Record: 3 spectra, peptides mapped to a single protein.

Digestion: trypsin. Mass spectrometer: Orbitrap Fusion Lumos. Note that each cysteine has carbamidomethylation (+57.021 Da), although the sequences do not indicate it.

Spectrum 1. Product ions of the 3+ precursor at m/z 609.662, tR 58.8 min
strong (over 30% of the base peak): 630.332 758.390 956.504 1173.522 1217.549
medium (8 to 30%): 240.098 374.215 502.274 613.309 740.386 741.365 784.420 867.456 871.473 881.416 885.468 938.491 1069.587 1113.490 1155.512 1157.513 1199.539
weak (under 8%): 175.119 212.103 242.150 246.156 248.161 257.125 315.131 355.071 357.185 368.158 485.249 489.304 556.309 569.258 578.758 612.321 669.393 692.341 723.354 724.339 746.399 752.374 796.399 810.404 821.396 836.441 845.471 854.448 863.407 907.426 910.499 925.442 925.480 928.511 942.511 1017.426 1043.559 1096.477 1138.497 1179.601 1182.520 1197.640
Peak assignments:
| m/z | ion |
|---|---|
| 175.119 | y(1) |
| 242.150 | int QL |
| 246.156 | y(2) |
| 257.125 | int QQ |
| 315.131 | int GEQ |
| 357.185 | y(3)-NH3 |
| 374.215 | y(3) |
| 485.249 | y(4)-NH3 |
| 502.274 | y(4) |
| 556.309 | b(5) |
| 613.309 | y(5)-NH3 |
| 630.332 | y(5) |
| 669.393 | b(6) |
| 741.365 | y(6)-NH3 |
| 758.390 | y(6) |
| 784.420 | b(7) |
| 854.448 | y(7)-NH3 |
| 867.456 | b(8)-H2O |
| 871.473 | y(7) |
| 885.468 | b(8) |
| 925.480 | y(8)-NH3 |
| 928.511 | a(9) |
| 938.491 | b(9)-H2O |
| 942.511 | y(8) |
| 956.504 | b(9) |
| 1043.559 | y(9) |
| 1069.587 | b(10) |
| 1197.640 | b(11) |
Peptide: KLGEQLDTALQQQQAR (confidence 99%)

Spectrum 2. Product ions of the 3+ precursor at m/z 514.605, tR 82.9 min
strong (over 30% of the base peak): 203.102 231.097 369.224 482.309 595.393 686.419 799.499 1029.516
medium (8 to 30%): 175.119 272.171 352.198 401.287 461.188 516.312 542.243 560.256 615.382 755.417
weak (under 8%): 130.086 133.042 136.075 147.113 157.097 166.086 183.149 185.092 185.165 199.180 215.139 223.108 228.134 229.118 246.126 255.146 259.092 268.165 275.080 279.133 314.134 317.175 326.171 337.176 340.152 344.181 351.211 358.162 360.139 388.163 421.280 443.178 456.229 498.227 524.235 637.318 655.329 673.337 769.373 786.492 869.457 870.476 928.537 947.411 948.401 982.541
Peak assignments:
| m/z | ion |
|---|---|
| 133.042 | imm(C(cam)) |
| 175.119 | y(1) |
| 185.092 | b(2)-H2O |
| 203.102 | b(2) |
| 228.134 | int LN |
| 229.118 | int EV |
| 231.097 | int TE |
| 255.146 | y(2)-NH3 |
| 259.092 | int EE |
| 272.171 | y(2) |
| 275.080 | int NC |
| 314.134 | b(3)-H2O |
| 340.152 | int EEV-H2O |
| 351.211 | y(3)-H2O |
| 352.198 | y(3)-NH3 |
| 358.162 | int EEV |
| 360.139 | int TEE |
| 369.224 | y(3) |
| 388.163 | int LNC |
| 421.280 | int ILPP |
| 443.178 | b(4)-H2O |
| 461.188 | b(4) |
| 482.309 | y(4) |
| 542.243 | b(5)-H2O |
| 560.256 | b(5) |
| 595.393 | y(5) |
| 655.329 | b(6)-H2O |
| 673.337 | b(6) |
| 755.417 | y(6) |
| 769.373 | b(7)-H2O |
| 869.457 | y(7) |
| 947.411 | b(8) |
| 982.541 | y(8) |
Peptide: TTEEVLNCILPPR (confidence 99%)

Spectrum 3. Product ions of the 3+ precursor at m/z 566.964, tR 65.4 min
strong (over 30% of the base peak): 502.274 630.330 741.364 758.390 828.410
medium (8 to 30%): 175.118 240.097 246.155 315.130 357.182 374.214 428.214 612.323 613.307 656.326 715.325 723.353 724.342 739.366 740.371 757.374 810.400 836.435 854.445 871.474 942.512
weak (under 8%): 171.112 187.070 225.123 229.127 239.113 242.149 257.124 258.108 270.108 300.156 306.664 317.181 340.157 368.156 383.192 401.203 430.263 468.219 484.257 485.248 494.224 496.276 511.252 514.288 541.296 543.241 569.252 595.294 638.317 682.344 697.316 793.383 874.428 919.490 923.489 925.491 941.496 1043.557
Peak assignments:
| m/z | ion |
|---|---|
| 171.112 | b(2) |
| 175.118 | y(1) |
| 187.070 | int GE |
| 229.127 | y(2)-NH3 |
| 240.097 | int EQ-H2O |
| 242.149 | int QL |
| 246.155 | y(2) |
| 257.124 | int QQ |
| 258.108 | int EQ |
| 300.156 | b(3) |
| 315.130 | int GEQ |
| 374.214 | y(3) |
| 401.203 | int LDTA |
| 428.214 | b(4) |
| 485.248 | y(4)-NH3 |
| 502.274 | y(4) |
| 541.296 | b(5) |
| 613.307 | y(5)-NH3 |
| 630.330 | y(5) |
| 638.317 | b(6)-H2O |
| 656.326 | b(6) |
| 739.366 | b(7)-H2O |
| 741.364 | y(6)-NH3 |
| 757.374 | b(7) |
| 758.390 | y(6) |
| 810.400 | b(8)-H2O |
| 828.410 | b(8) |
| 854.445 | y(7)-NH3 |
| 871.474 | y(7) |
| 923.489 | b(9)-H2O |
| 925.491 | y(8)-NH3 |
| 941.496 | b(9) |
| 942.512 | y(8) |
| 1043.557 | y(9) |
Peptide: LGEQLDTALQQQQAR (confidence 99%)

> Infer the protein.
Uncharacterized protein (g.15284, A0A1B6EJI5, Cuerna arida).

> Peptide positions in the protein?
TTEEVLNCILPPR (59-71), KLGEQLDTALQQQQAR (96-111), LGEQLDTALQQQQAR (97-111).

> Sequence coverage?
In residues: 29 of 153, or 19%.